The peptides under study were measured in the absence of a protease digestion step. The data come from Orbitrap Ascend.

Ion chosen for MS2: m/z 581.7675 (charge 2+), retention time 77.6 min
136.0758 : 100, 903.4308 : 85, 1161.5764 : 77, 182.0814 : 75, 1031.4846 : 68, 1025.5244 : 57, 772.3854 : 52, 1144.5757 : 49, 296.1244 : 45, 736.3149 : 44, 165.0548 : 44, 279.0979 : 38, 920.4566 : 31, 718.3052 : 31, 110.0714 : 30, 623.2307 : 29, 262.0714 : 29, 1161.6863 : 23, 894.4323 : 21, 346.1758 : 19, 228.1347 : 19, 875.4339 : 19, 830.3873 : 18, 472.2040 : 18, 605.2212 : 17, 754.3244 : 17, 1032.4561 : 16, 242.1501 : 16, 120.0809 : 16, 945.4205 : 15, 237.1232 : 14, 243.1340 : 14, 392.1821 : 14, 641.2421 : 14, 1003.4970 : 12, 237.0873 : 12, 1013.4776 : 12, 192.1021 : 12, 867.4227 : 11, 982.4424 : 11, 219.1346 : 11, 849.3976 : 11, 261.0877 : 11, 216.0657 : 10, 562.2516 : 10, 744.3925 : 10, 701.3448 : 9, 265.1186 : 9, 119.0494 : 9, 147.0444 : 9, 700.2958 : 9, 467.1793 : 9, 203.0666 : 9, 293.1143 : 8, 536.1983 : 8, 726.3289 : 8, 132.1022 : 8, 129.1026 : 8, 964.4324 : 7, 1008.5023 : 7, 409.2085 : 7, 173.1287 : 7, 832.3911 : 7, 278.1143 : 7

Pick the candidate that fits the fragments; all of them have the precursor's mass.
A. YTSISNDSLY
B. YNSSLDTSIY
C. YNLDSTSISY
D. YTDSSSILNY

Choice D (YTDSSSILNY). Totals of matched b and y ions: 2 for A, 2 for B, 3 for C and 7 for D.

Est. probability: 0.99
Interpreted peaks: 136.0758 [Imm-Y]; 182.0814 [y1+]; 296.1244 [y2+]; 736.3149 [b7-H2O+]; 279.0979 [y2-NH3+]; 623.2307 [b6-H2O+]; 754.3244 [b7+]; 237.1232 [a2+]; 392.1821 [y3-NH3+]; 641.2421 [b6+]; 982.4424 [y9-NH3+]; 849.3976 [b8-H2O+]; 265.1186 [b2+]; 467.1793 [b4+]; 536.1983 [b5-H2O+]; 726.3289 [a7+]; 964.4324 [b9-NH3+]; 409.2085 [y3+]; 278.1143 [y2-H2O+]
Probable second peptide in the scan: HPRAYFMQL, charge 2, m/z 581.80; its peaks: 132.1022 [y1+]; 772.3854 [b6+]; 903.4308 [b7+]; 1025.5244 [y8+]; 1031.4846 [b8+]